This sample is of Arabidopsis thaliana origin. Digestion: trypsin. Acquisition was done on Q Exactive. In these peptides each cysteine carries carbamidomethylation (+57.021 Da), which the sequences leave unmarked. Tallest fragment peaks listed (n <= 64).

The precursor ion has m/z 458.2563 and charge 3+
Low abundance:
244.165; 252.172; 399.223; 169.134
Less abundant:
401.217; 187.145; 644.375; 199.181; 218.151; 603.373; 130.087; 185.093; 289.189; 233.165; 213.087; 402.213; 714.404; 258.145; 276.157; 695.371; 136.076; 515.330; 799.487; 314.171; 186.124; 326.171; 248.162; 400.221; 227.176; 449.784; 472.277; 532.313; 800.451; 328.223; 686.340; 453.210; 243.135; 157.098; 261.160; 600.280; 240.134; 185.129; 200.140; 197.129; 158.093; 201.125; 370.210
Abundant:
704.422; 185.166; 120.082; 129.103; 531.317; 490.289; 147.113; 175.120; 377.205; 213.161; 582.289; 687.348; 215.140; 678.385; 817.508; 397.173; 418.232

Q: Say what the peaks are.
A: F immonium 120.082, y1-H2O+ 129.103, y1-NH3+ 130.087, y1+ 147.113, b2+ 186.124, y2-H2O+ 200.140, y2-NH3+ 201.125, y2+ 218.151, y3+ 289.189, int(LEA) 314.171, int(PDI) 326.171, b4+ 370.210, int(PSPD) 397.173, y4-H2O+ 400.221, y4+ 418.232, y5+ 531.317, b6+ 582.289, y6+ 678.385, b7+ 695.371

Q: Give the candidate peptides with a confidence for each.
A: GKPSPDIFLEAAK
Posterior probability: 99%